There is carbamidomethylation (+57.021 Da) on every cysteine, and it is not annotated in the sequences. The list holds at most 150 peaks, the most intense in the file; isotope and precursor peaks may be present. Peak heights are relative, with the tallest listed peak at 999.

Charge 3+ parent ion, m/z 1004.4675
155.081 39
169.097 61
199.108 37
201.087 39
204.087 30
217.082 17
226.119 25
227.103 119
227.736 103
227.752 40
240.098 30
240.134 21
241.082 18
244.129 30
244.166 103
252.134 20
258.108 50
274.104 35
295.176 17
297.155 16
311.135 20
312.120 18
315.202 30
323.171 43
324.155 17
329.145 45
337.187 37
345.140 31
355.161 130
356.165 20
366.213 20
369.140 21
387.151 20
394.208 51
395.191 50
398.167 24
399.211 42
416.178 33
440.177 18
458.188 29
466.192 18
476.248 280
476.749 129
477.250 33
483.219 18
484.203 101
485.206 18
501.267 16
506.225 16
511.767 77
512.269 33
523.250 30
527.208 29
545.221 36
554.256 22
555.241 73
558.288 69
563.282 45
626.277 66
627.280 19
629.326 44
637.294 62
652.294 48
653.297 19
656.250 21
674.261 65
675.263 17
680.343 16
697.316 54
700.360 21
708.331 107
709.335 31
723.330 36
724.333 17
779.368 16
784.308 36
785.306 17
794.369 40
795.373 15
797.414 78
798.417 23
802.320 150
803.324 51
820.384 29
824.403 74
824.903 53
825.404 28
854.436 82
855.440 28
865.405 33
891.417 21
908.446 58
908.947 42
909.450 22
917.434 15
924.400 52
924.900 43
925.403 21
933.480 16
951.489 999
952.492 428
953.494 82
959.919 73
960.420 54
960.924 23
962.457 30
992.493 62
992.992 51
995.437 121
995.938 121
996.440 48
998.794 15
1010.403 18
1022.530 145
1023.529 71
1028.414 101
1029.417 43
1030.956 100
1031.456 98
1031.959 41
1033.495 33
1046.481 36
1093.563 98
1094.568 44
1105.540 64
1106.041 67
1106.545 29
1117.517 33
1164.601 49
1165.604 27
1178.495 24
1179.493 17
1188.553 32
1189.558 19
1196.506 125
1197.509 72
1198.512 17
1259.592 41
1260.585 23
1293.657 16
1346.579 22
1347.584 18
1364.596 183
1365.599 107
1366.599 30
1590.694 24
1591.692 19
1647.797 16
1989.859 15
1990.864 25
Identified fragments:
| m/z | ion |
|---|---|
| 244.166 | y2 +PK |
| 315.202 | y3 +A |
| 501.267 | y5 +GE |
| 558.288 | y6 +G |
| 629.326 | y7 +A |
| 700.360 | y8 +A |
| 797.414 | y9 +P |
| 399.211 | y9++ |
| 854.436 | y10 +G |
| 951.489 | y11 +P |
| 476.248 | y11++ |
| 1022.530 | y12 +A |
| 511.767 | y12++ |
| 1093.563 | y13 +A |
| 1164.601 | y14 +A |
| 1647.797 | y18 |
| 824.403 | y18++ |
| 908.446 | y20++ +PA |
| 992.493 | y22++ +PA |
| 1105.540 | y24++ +PE |
| 217.082 | b2 +SE |
| 274.104 | b3 +G |
| 345.140 | b4 +A |
| 416.178 | b5 +A |
| 545.221 | b6 +E |
| 674.261 | b7 +E |
| 802.320 | b8 +Q |
| 1028.414 | b10 +PE |
| 1196.506 | b12 +PA |
| 1364.596 | b14 +PA |
| 1590.694 | b16 +PE |
| 1989.859 | b20 |
| 933.480 | y11-H2O |
| 398.167 | b5-H2O |
| 527.208 | b6-H2O |
| 656.250 | b7-H2O |
| 784.308 | b8-H2O |
| 1010.403 | b10-H2O |
| 1178.495 | b12-H2O |
| 1346.579 | b14-H2O |
| 998.794 | precursor-NH3+++ |
| 155.081 | int. PG |
| 169.097 | int. PA |
| 199.108 | int. PE-CO |
| 201.087 | int. AE |
| 226.119 | int. QP |
| 227.103 | int. PE |
| 240.098 | int. EQ-H2O |
| 240.134 | int. APA |
| 252.134 | int. PGP |
| 258.108 | int. EQ |
| 297.155 | int. AAPG |
| 311.135 | int. QEA-H2O |
| 323.171 | int. APGP |
| 324.155 | int. PEP |
| 329.145 | int. QEA |
| 337.187 | int. PAPA |
| 355.161 | int. EQP |
| 369.140 | int. EEQ-H2O |
| 387.151 | int. EEQ |
| 394.208 | int. PGPAA |
| 395.191 | int. PEPA |
| 458.188 | int. AEEQ |
| 483.219 | int. PAAGGE |
| 484.203 | int. EEQP |
| 523.250 | int. PAPEQ |
| 555.241 | int. PEQEA |
| 563.282 | int. PEPAPA |
| 626.277 | int. PEQEAA |
| 652.294 | int. PAPEQE |
| 356.165 | int. EQP isotope |
| 476.749 | y11++ isotope |
| 477.250 | y11++ 2nd isotope |
| 485.206 | int. EEQP isotope |
| 512.269 | y12++ isotope |
| 627.280 | int. PEQEAA isotope |
| 653.297 | int. PAPEQE isotope |
| 675.263 | b7 isotope |
| 785.306 | b8-H2O isotope |
| 798.417 | y9 isotope |
| 803.324 | b8 isotope |
| 824.903 | y18++ isotope |
| 825.404 | y18++ 2nd isotope |
| 855.440 | y10 isotope |
| 908.947 | y20++ isotope |
| 909.450 | y20++ 2nd isotope |
| 952.492 | y11 isotope |
| 953.494 | y11 2nd isotope |
| 992.992 | y22++ isotope |
| 1023.529 | y12 isotope |
| 1029.417 | b10 isotope |
| 1094.568 | y13 isotope |
| 1106.041 | y24++ isotope |
| 1106.545 | y24++ 2nd isotope |
| 1165.604 | y14 isotope |
| 1179.493 | b12-H2O isotope |
| 1197.509 | b12 isotope |
| 1198.512 | b12 2nd isotope |
| 1347.584 | b14-H2O isotope |
| 1365.599 | b14 isotope |
| 1366.599 | b14 2nd isotope |
| 1591.692 | b16 isotope |
| 1990.864 | b20 isotope |
Possible identities:
#1 SEGAAEEQPEPAPAPEQEAAAPGPAAGGEAPK (confident, 99%)
Mods: none; Calculated mass: 3010.3792 Da; Intensity explained: 77%; Backbone bonds with an ion: 23 of 31; Order not shown by the fragments: S1-E2, P9-E10, P11-A12, P13-A14, P15-E16, Q17-E18, G28-E29, P31-K32

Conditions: Protein digestion was performed with trypsin. Which fragmentation method? HCD.